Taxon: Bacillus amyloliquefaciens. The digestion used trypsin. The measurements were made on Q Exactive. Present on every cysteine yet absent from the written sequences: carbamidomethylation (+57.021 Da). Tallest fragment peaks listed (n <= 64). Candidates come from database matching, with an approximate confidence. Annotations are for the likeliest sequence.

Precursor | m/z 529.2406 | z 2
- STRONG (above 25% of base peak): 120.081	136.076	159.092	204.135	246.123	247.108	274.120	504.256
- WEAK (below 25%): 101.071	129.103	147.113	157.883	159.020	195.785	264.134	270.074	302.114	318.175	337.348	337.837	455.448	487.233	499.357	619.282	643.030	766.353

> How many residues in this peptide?
Its length is 8 residues.

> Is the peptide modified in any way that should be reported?
Nope.

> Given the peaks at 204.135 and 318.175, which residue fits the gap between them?
The gap comes to 114.040. The residue that fits is asparagine (N), residue mass 114.043.

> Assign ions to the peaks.
147.113 is y1 +K | 204.135 is y2 +G | 318.175 is y3 +N | 504.256 is y4 +W | 619.282 is y5 +D | 766.353 is y6 +F | 129.103 is y1-H2O | 487.233 is y4-NH3 | 274.120 is b2-H2O | 101.071 is a1 | 264.134 is a2 | 302.114 is DW internal | 120.081 is immonium F | 136.076 is immonium Y | 159.092 is immonium W

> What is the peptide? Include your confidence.
QYFDWNGK
Confidence: 99%